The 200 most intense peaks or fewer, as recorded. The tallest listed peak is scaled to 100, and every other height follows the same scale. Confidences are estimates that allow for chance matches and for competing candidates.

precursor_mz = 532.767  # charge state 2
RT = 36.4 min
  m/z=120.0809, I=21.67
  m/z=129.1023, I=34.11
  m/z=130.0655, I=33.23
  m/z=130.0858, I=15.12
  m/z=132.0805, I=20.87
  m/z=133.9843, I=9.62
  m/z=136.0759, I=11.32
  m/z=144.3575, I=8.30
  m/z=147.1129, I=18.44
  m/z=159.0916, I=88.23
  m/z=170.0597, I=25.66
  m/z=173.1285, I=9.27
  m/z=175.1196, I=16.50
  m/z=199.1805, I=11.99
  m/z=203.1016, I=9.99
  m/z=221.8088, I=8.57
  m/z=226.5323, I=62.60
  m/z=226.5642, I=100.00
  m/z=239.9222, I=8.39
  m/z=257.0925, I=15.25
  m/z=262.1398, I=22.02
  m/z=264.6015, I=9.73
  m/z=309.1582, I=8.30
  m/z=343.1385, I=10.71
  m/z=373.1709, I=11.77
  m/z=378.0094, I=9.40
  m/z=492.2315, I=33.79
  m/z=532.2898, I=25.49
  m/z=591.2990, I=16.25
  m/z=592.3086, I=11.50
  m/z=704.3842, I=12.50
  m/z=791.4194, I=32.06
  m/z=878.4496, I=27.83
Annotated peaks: 147.1129 y1+, 262.1398 y2+, 492.2315 y4+, 591.2990 y5+, 704.3842 y6+, 791.4194 y7+, 878.4496 y8+, 129.1023 y1-H2O+, 130.0858 y1-NH3+, 373.1709 y3-H2O+, 343.1385 b3-H2O+, 159.0916 imm(W)
Best hit: WSSIVTEDK (confidence 99%)
Molecular formula: C47H73N11O17; Calculated mass: 1063.5186 Da; Bond coverage: 7 of 8; Measured neutral mass: 1063.519 Da

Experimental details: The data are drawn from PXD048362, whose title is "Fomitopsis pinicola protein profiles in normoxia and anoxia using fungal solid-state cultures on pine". The biological material was derived from Fomitopsis pinicola. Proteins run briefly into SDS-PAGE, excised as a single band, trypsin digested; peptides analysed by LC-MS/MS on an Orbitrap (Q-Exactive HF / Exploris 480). Protein cleavage by trypsin. Run on Orbitrap Exploris 480.